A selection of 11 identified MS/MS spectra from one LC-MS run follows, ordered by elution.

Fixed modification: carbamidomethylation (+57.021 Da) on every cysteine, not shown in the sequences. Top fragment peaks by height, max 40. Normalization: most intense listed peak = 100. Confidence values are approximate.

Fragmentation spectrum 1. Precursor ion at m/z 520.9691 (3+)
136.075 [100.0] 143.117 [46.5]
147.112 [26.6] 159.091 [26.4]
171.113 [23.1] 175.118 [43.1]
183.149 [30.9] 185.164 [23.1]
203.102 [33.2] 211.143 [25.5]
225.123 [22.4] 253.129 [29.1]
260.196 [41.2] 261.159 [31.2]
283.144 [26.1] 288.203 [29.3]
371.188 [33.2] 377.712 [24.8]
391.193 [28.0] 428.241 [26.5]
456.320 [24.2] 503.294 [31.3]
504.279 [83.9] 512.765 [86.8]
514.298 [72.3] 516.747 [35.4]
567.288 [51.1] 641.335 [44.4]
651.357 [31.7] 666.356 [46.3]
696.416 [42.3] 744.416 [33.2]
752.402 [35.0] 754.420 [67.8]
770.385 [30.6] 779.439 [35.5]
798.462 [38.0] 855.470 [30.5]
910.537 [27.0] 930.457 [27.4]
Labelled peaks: y4 = 514.30; y1 = 175.12; b6 = 696.42; y6 = 752.40; y5 = 651.36; y2 = 288.20; b8 = 910.54
Best hit: RQLLNAITHPEIR
P(correct): 99%
Formula: C68H117N23O19 | Bond coverage: 6 of 12 | Neutral mass: 1559.885 Da

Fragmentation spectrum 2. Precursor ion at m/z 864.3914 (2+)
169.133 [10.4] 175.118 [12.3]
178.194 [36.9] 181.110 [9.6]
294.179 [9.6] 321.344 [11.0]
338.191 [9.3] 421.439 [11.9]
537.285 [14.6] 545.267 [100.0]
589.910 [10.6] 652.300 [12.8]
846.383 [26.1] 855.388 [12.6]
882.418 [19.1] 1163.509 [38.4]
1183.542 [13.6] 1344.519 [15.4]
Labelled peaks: y5 = 545.27; y10 = 1163.51; y7 = 846.38; b9 = 882.42; b11 = 1183.54; b7 = 652.30; p-H2O 2+ = 855.39; y1 = 175.12
Best hit: LGGEAHSMVWDPSGER
P(correct): 90%
Formula: C73H110N22O25S | Bond coverage: 5 of 15 | Neutral mass: 1726.768 Da

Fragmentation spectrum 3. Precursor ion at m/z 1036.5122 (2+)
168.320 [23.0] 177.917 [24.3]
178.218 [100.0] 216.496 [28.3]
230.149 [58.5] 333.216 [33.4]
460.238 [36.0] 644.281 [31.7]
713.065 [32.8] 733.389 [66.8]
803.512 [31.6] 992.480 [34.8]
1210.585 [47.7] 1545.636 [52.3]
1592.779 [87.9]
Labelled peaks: y16 = 1592.78; y7 = 733.39; y12 = 1210.59; y10 = 992.48; y3 = 333.22
Best hit: YSTKPDAVFAGAMPTMASVK
P(correct): 90%
Formula: C92H146N22O28S2 | Bond coverage: 5 of 19 | Neutral mass: 2071.010 Da

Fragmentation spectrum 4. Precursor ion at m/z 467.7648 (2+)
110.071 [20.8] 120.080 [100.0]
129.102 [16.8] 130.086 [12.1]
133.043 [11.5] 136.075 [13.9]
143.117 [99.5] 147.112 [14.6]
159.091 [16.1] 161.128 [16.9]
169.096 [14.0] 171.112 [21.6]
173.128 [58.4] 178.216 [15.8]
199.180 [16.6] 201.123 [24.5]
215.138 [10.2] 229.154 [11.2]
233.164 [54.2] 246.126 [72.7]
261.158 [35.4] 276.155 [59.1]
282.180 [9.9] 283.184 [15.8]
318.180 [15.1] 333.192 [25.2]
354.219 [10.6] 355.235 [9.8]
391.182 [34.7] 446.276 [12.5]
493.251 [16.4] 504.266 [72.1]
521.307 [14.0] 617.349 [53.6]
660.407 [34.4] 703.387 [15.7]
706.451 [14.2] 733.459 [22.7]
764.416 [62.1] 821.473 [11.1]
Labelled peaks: imm(F) = 120.08; a2 = 143.12; y4 = 504.27; y6 = 764.42; y2 = 276.16; internal-FL-CO = 233.16; y5 = 617.35; internal-FL = 261.16; y3 = 391.18; b2 = 171.11; y1-H2O = 129.10; b3 = 318.18; y1 = 147.11; y1-NH3 = 130.09
Best hit: VAFLLDEK
P(correct): 98%
Formula: C44H71N9O13 | Bond coverage: 6 of 7 | Neutral mass: 933.515 Da

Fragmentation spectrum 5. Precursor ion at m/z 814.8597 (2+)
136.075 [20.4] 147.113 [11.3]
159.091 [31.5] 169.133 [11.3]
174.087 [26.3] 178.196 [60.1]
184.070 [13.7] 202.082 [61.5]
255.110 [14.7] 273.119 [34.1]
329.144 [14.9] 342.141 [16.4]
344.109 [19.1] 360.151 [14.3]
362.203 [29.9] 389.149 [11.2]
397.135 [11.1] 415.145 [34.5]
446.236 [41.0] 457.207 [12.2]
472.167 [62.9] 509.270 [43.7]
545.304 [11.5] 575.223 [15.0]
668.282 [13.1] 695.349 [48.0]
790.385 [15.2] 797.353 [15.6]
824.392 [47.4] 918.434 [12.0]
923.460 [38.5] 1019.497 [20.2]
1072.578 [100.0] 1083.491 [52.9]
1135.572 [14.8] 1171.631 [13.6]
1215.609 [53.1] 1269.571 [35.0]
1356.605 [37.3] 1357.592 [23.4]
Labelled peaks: b2 = 202.08; y8 = 1083.49; y5 = 695.35; y6 = 824.39; y4 = 509.27; y7 = 923.46; y10 = 1356.61; y9 = 1269.57; b3 = 273.12; imm(W) = 159.09; y3 = 362.20; a2 = 174.09; b4-H2O = 342.14; b3-H2O = 255.11; b4 = 360.15; b2-H2O = 184.07; y1 = 147.11; internal-CVE = 389.15
Best hit: NSASWCVEWFNTK
P(correct): 99%
Formula: C73H101N19O22S | Bond coverage: 10 of 12 | Neutral mass: 1627.705 Da

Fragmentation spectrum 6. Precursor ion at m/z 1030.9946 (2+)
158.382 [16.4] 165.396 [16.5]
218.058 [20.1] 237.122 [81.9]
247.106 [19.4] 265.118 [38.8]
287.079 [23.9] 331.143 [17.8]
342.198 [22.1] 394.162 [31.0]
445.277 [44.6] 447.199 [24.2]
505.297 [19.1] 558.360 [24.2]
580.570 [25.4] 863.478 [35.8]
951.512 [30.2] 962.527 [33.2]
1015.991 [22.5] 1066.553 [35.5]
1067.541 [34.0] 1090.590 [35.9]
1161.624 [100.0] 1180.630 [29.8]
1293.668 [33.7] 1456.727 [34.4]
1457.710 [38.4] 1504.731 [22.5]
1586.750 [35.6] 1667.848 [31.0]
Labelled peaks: y11 = 1161.62; a2 = 237.12; b2 = 265.12; y10 = 1090.59; y8 = 863.48; y9 = 962.53; b3 = 394.16; y15 = 1667.85; b2-H2O = 247.11; y5 = 505.30
Best hit: TYEYDDIAQVCVVSSAIK
P(correct): 90%
Formula: C90H141N21O32S | Bond coverage: 7 of 17 | Neutral mass: 2059.975 Da
Probable co-eluting peptide: GSCGLEYNLDYTELGLQK, charge 2, m/z 1030.48; its peaks: y4 = 445.28; y5 = 558.36; y8 = 951.51; y11 = 1293.67; y12 = 1456.73

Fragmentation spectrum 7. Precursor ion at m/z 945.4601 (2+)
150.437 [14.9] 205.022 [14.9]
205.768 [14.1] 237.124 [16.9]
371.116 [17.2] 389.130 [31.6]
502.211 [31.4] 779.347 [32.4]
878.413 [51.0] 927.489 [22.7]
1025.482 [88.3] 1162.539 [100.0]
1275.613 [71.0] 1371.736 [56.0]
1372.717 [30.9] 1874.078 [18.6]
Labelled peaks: y9 = 1162.54; y8 = 1025.48; y10 = 1275.61; y7 = 878.41; y6 = 779.35; b4 = 389.13; b5 = 502.21; b4-H2O = 371.12
Best hit: DGSELILHFVTQCNTR
P(correct): 90%
Formula: C80H128N24O27S | Bond coverage: 7 of 15 | Neutral mass: 1888.906 Da

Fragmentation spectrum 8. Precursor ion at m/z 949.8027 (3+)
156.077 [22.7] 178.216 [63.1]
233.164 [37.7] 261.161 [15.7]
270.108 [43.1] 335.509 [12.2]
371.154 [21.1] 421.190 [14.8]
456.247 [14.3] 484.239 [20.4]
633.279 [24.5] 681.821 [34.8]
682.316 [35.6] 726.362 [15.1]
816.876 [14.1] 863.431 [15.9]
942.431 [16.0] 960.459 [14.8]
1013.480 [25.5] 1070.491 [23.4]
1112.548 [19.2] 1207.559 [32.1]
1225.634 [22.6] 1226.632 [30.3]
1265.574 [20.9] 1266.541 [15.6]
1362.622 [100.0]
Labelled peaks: y11 = 1362.62; internal-PGD = 270.11; a2 = 233.16; y11 2+ = 681.82; y5 = 633.28; y1 = 156.08; internal-PGDT = 371.15; y10 = 1265.57; internal-PGDTI = 484.24; b2 = 261.16; y3 = 421.19
Best hit: IFPGDTILETGEVIPPMKEFPDQHH
P(correct): 90%
Formula: C130H195N31O39S | Bond coverage: 6 of 24 | Neutral mass: 2846.386 Da

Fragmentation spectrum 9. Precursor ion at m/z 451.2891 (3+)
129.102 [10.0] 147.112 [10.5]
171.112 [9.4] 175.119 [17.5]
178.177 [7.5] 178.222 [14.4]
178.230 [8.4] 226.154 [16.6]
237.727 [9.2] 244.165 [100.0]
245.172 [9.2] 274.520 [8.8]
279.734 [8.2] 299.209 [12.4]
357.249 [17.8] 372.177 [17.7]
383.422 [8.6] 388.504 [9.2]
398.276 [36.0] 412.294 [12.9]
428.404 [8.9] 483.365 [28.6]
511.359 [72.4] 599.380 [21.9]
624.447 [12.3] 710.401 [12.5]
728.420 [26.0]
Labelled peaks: y2 = 244.17; b5 = 511.36; b4 = 398.28; a5 = 483.37; y6 = 728.42; y5 = 599.38; y3 = 357.25; internal-LEE = 372.18; y2-H2O = 226.15; y6-H2O = 710.40; b3 = 299.21; b6 = 624.45; y1 = 147.11; y1-H2O = 129.10; internal-GI = 171.11
Best hit: KGIVLLEELLPK
P(correct): 99%
Formula: C64H114N14O17 | Bond coverage: 8 of 11 | Neutral mass: 1350.845 Da

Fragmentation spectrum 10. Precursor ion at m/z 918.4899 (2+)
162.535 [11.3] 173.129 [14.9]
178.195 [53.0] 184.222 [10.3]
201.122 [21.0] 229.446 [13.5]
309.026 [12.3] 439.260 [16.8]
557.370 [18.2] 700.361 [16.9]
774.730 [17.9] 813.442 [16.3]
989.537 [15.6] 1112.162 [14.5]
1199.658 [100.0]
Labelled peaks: y11 = 1199.66; b2 = 201.12; y5 = 557.37; y9 = 989.54; a2 = 173.13
Best hit: SLFSTTPLTTDDGVLLR
P(correct): 90%
Formula: C81H134N20O28 | Bond coverage: 4 of 16 | Neutral mass: 1834.965 Da

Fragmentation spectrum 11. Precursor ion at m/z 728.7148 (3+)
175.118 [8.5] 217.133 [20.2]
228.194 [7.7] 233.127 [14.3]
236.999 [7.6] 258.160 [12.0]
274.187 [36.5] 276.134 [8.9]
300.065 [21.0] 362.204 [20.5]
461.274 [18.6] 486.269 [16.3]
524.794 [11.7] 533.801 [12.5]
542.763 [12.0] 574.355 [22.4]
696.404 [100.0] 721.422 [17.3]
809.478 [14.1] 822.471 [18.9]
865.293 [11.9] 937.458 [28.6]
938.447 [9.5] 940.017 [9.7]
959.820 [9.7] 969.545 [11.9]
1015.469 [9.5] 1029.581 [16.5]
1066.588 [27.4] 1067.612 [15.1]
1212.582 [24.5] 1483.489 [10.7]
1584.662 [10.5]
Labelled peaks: y6 = 696.40; y2 = 274.19; b8 = 937.46; b11 = 1212.58; y9 = 1029.58; y4 = 486.27; y7 = 809.48; b9 2+ = 542.76; internal-FAG = 276.13; y1 = 175.12
Best hit: VHMEVMPLFAGYLPLPDVR
P(correct): 99%
Formula: C102H158N24O25S2 | Bond coverage: 9 of 18 | Neutral mass: 2183.123 Da

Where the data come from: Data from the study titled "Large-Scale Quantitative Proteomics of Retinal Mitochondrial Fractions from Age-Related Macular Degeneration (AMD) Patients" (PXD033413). organism=Homo sapiens. The protease here was trypsin. Instrument of acquisition: Orbitrap Fusion Lumos.